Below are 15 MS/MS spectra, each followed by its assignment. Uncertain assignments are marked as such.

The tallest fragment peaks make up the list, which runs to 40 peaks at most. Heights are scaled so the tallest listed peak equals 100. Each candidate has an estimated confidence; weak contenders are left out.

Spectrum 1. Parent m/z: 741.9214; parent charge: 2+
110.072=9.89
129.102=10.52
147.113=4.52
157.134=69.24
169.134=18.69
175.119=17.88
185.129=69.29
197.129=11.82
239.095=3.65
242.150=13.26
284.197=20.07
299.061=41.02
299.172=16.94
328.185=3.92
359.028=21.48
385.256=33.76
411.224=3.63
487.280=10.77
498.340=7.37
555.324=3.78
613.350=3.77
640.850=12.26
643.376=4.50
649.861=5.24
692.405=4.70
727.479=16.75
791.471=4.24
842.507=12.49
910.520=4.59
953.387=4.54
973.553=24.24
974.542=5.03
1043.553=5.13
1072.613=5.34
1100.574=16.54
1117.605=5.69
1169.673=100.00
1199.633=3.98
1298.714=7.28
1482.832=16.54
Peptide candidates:
1) ALEPVMDTKIPIR, probability 0.99
Measured neutral mass: 1481.828 Da; Residues whose order the peaks leave open: A1-L2, T8-K9, P11-I12
Peak assignments: 157.13 -> a2, 169.13 -> int. PV-CO, 175.12 -> y1, 185.13 -> b2, 197.13 -> int. PV, 385.26 -> y3, 411.22 -> b4, 487.28 -> y8²⁺, 498.34 -> y4, 640.85 -> y11-H2O²⁺, 649.86 -> y11²⁺, 727.48 -> y6, 842.51 -> y7, 973.55 -> y8, 1072.61 -> y9, 1169.67 -> y10, 1298.71 -> y11, 1482.83 -> precursor

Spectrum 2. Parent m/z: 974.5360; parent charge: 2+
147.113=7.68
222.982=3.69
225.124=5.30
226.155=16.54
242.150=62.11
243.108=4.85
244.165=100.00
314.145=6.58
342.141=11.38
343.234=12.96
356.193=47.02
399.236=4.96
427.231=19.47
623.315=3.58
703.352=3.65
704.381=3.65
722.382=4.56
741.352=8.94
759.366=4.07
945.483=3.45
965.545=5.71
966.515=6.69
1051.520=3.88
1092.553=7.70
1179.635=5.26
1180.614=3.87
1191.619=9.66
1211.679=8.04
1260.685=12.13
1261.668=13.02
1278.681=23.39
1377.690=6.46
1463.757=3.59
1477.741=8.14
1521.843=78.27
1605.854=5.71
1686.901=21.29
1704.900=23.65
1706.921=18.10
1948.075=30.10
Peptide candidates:
1) IQNAPNVFVHEEVKVPK, probability 0.99
Measured neutral mass: 1947.057 Da; Residues whose order the peaks leave open: I1-Q2, P5-V7, F8-V9, H10-V13
Peak assignments: 147.11 -> y1, 225.12 -> b2-NH3, 226.16 -> y2-H2O, 242.15 -> b2, 243.11 -> int. QN, 244.17 -> y2, 314.15 -> int. QNA, 343.23 -> y3, 356.19 -> b3, 399.24 -> a4, 427.23 -> b4, 704.38 -> y12-NH3²⁺, 965.55 -> y8, 1211.68 -> y10, 1477.74 -> b13, 1521.84 -> y13, 1686.90 -> b15-H2O, 1704.90 -> b15, 1706.92 -> y15, 1948.08 -> precursor

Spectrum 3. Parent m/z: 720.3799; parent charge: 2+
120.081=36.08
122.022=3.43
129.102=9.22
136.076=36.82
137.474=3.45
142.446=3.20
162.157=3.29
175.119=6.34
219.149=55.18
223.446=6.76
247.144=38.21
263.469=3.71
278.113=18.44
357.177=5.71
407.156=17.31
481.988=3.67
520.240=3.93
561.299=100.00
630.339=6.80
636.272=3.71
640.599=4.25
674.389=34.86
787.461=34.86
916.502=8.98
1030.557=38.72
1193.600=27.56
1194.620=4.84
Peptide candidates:
1) FVYNEIIPTTSR, probability 0.99
Measured neutral mass: 1438.745 Da; Residues whose order the peaks leave open: F1-V2, P8-S11
Peak assignments: 120.08 -> imm. F, 136.08 -> imm. Y, 175.12 -> y1, 219.15 -> a2, 247.14 -> b2, 278.11 -> int. YN, 357.18 -> int. NEI, 407.16 -> int. YNE, 520.24 -> int. YNEI, 561.30 -> y5, 636.27 -> b5-NH3, 674.39 -> y6, 787.46 -> y7, 916.50 -> y8, 1030.56 -> y9, 1193.60 -> y10

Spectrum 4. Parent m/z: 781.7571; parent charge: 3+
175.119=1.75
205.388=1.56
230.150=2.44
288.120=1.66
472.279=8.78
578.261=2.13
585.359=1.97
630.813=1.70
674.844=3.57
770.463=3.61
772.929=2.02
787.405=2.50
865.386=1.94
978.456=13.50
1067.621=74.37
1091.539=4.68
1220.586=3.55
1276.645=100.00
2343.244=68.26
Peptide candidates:
1) KPRPYAERYDPTVPLVTGQR, probability 0.60
Measured neutral mass: 2342.249 Da
Peak assignments: 175.12 -> y1, 787.41 -> b13²⁺, 1067.62 -> y10, 1276.65 -> b10, 2343.24 -> precursor

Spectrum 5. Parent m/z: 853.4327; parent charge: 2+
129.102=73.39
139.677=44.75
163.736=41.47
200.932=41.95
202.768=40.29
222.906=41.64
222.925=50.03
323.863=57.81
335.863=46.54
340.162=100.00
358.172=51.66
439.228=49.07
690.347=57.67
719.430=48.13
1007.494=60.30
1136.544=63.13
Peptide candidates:
1) VGNSVLESMVKHDYK, probability 0.90
Measured neutral mass: 1704.851 Da; Residues whose order the peaks leave open: V1-S4, V5-L6, S8-V10, K11-K15
Peak assignments: 129.10 -> a2, 340.16 -> b4-H2O, 358.17 -> b4, 439.23 -> b5-H2O, 690.35 -> y5, 1007.49 -> y8, 1136.54 -> y9

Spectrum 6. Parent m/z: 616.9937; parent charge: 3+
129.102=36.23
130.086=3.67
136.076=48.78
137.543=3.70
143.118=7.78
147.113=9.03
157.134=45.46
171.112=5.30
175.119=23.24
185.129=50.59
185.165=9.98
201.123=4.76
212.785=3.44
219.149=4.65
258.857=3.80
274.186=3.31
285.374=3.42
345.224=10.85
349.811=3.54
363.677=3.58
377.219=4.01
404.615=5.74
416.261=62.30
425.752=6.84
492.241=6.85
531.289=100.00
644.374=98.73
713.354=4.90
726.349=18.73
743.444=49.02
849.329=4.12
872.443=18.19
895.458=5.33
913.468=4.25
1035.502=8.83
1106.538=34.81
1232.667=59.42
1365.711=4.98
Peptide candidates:
1) LASEKIDDYAVLDAAVR, probability 0.99
Measured neutral mass: 1847.959 Da; Residues whose order the peaks leave open: L1-A2, S3-D8
Peak assignments: 136.08 -> imm. Y, 143.12 -> int. AV-CO, 157.13 -> a2, 171.11 -> int. AV, 175.12 -> y1, 185.13 -> b2, 274.19 -> y2, 345.22 -> y3, 416.26 -> y4, 531.29 -> y5, 644.37 -> y6, 743.44 -> y7, 872.44 -> b8, 1035.50 -> b9, 1106.54 -> b10

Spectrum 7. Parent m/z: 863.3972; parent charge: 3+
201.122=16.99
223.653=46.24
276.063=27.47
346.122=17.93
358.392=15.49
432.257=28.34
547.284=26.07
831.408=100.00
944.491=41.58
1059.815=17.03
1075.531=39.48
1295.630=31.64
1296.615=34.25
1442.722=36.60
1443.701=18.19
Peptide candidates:
1) LSEEEALDC(cam)VFGYMIFHDVSAR, probability 0.90
Measured neutral mass: 2587.170 Da; Residues whose order the peaks leave open: L1-S2, E3-Y13, F16-H17, V19-R22
Peak assignments: 201.12 -> b2, 276.06 -> int. DC(cam), 346.12 -> int. SEE, 432.26 -> y4, 547.28 -> y5, 831.41 -> y7, 944.49 -> y8, 1075.53 -> y9

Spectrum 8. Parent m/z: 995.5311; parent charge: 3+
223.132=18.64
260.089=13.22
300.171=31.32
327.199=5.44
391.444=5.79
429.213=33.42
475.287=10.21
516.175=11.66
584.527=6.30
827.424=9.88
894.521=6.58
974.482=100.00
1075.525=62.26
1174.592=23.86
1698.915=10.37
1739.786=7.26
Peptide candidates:
1) IWEIGIDITGGKETLALVTPASEDGLTGK, probability 0.90
Measured neutral mass: 2983.571 Da; Residues whose order the peaks leave open: I1-W2, I4-D7, I8-L17, P20-D24, G25-K29
Peak assignments: 300.17 -> b2, 429.21 -> b3, 475.29 -> y5, 827.42 -> b7, 974.48 -> y10, 1075.53 -> y11, 1174.59 -> y12

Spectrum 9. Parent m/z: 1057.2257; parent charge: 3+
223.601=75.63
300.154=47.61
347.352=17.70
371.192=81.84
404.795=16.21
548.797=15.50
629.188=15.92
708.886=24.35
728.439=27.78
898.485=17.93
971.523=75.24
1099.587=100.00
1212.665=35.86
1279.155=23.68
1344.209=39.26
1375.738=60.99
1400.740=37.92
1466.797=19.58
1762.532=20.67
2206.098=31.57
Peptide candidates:
1) AVEALEGSLQAIREAANAYLQNEVQNVIR, probability 0.90
Measured neutral mass: 3168.655 Da; Residues whose order the peaks leave open: A1-E3, L5-A18, N22-E23, V24-R29
Peak assignments: 300.15 -> b3, 371.19 -> b4, 728.44 -> y6, 971.52 -> y8, 1099.59 -> y9, 1212.67 -> y10, 1375.74 -> y11

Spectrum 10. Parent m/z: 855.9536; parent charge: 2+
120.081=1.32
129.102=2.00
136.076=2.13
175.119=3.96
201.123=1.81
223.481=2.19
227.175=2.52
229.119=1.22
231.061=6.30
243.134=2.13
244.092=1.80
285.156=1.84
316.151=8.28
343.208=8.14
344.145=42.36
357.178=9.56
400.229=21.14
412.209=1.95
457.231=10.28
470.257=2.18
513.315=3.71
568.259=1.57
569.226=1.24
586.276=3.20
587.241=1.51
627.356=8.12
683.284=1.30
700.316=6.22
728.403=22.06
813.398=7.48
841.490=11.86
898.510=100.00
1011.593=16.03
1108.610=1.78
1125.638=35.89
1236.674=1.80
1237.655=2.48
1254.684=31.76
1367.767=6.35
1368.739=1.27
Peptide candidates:
1) DDILENIGLTNLGPAR, probability 0.99
Measured neutral mass: 1709.893 Da; Residues whose order the peaks leave open: P14-A15
Peak assignments: 175.12 -> y1, 201.12 -> int. DI-CO, 227.18 -> int. IL, 229.12 -> int. DI, 231.06 -> b2, 243.13 -> int. LE, 244.09 -> int. EN, 285.16 -> int. NIG, 316.15 -> a3, 343.21 -> y3, 344.15 -> b3, 357.18 -> int. LEN, 400.23 -> y4, 457.23 -> b4, 513.32 -> y5, 568.26 -> b5-H2O, 586.28 -> b5, 627.36 -> y6, 683.28 -> b6-NH3, 700.32 -> b6, 728.40 -> y7, 813.40 -> b7, 841.49 -> y8, 898.51 -> y9, 1011.59 -> y10, 1108.61 -> y11-NH3, 1125.64 -> y11, 1236.67 -> y12-H2O, 1237.66 -> y12-NH3, 1254.68 -> y12, 1367.77 -> y13

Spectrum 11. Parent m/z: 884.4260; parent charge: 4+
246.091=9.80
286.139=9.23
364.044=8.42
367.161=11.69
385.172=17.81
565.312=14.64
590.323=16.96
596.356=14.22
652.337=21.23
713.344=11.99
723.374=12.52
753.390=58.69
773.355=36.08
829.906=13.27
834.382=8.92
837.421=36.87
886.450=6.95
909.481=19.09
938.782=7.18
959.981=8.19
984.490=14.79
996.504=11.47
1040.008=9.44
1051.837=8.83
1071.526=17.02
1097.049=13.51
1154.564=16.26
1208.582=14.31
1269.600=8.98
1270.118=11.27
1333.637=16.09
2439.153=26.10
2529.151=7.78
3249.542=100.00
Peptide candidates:
1) GVEPSAEEAKVMDIC(cam)FILHAEHSFNASTFAAR, probability 0.90
Measured neutral mass: 3533.675 Da; Residues whose order the peaks leave open: G1-E3, P4-I14, H19-E21, T28-R32
Peak assignments: 286.14 -> b3, 385.17 -> int. EPSA, 565.31 -> y5, 652.34 -> y6, 723.37 -> y7, 773.36 -> y14²⁺, 829.91 -> y15²⁺, 837.42 -> y8, 886.45 -> y16²⁺, 959.98 -> y17²⁺, 984.49 -> y9, 1040.01 -> y18²⁺, 1071.53 -> y10, 1208.58 -> y11, 3249.54 -> y29

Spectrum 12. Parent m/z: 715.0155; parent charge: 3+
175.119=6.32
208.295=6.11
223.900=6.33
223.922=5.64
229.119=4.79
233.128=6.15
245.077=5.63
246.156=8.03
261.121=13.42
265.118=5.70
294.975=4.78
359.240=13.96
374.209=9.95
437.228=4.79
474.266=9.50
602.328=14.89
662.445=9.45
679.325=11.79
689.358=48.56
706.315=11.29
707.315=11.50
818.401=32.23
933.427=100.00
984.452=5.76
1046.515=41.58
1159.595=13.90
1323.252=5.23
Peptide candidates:
1) EYGLNFPYLIDESQDIAR, probability 0.99
Measured neutral mass: 2142.025 Da; Residues whose order the peaks leave open: E1-Y8
Peak assignments: 175.12 -> y1, 229.12 -> int. ID, 245.08 -> int. DE, 246.16 -> y2, 265.12 -> a2, 359.24 -> y3, 374.21 -> int. PYL, 474.27 -> y4, 602.33 -> y5, 689.36 -> y6, 706.32 -> b6-H2O, 818.40 -> y7, 933.43 -> y8, 984.45 -> b8, 1046.52 -> y9, 1159.60 -> y10

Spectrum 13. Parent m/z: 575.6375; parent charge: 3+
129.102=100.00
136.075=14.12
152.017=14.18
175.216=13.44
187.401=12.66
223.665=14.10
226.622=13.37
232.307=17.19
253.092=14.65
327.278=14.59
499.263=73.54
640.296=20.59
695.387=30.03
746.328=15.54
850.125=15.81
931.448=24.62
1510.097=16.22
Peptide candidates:
1) DIRNPVVYKYDQSK, probability 0.90
Measured neutral mass: 1723.891 Da; Residues whose order the peaks leave open: D1-N4, P5-V6, Y8-K9, Y10-K14
Peak assignments: 129.10 -> y1-H2O, 136.08 -> imm. Y, 499.26 -> b4, 640.30 -> y5, 695.39 -> b6, 931.45 -> y7

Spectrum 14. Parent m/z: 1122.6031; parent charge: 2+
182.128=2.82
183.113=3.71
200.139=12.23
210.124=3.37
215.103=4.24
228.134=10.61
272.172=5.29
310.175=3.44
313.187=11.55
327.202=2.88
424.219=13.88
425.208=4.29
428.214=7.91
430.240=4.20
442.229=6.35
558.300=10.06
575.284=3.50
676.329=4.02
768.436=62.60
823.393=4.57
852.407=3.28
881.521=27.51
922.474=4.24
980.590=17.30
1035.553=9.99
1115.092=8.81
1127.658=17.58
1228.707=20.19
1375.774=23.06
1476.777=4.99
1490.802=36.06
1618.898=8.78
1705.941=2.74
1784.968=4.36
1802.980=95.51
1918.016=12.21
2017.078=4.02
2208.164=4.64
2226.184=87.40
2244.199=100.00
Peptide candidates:
1) QVVDPSKDFTFVLPIGASAPR, probability 0.99
Measured neutral mass: 2243.192 Da; Residues whose order the peaks leave open: Q1-V2, P14-I15, G16-A17, S18-A19
Peak assignments: 200.14 -> a2, 210.12 -> b2-H2O, 215.10 -> int. VD, 228.13 -> b2, 272.17 -> y2, 310.18 -> b3-NH3, 313.19 -> int. PSK, 327.20 -> b3, 424.22 -> b4-H2O, 425.21 -> b4-NH3, 428.21 -> int. DPSK, 430.24 -> y4, 442.23 -> b4, 558.30 -> y6, 575.28 -> int. PSKDF, 676.33 -> int. PSKDFT, 768.44 -> y8, 852.41 -> b8-NH3, 881.52 -> y9, 980.59 -> y10, 1035.55 -> b20²⁺, 1127.66 -> y11, 1228.71 -> y12, 1375.77 -> y13, 1476.78 -> b13, 1490.80 -> y14, 1618.90 -> y15, 1705.94 -> y16, 1784.97 -> y17-H2O, 1802.98 -> y17, 1918.02 -> y18, 2017.08 -> y19, 2244.20 -> precursor

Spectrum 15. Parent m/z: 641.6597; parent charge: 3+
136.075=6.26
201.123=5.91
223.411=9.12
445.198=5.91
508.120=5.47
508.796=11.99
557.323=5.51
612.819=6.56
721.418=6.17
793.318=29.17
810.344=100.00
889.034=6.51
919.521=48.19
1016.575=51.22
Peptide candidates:
1) KYM(ox)QENPPPTAYLNLK, probability 0.90
Measured neutral mass: 1921.957 Da; Residues whose order the peaks leave open: K1-N6, P9-T10, A11-K16
Peak assignments: 136.08 -> imm. Y, 445.20 -> b7-H2O²⁺, 508.80 -> y9²⁺, 557.32 -> y10²⁺, 721.42 -> y6, 793.32 -> b6-NH3, 810.34 -> b6, 919.52 -> y8, 1016.58 -> y9

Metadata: The sample was obtained from Nitrososphaera viennensis EN76. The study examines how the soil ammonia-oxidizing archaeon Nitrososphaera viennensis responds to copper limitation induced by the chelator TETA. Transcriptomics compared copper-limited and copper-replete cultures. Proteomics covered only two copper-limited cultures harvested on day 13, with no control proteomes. For digestion, trypsin was used. Mass spectrometer: Q Exactive Plus. Processing: isotope clusters collapsed and converted to charge 1; other peaks left as measured.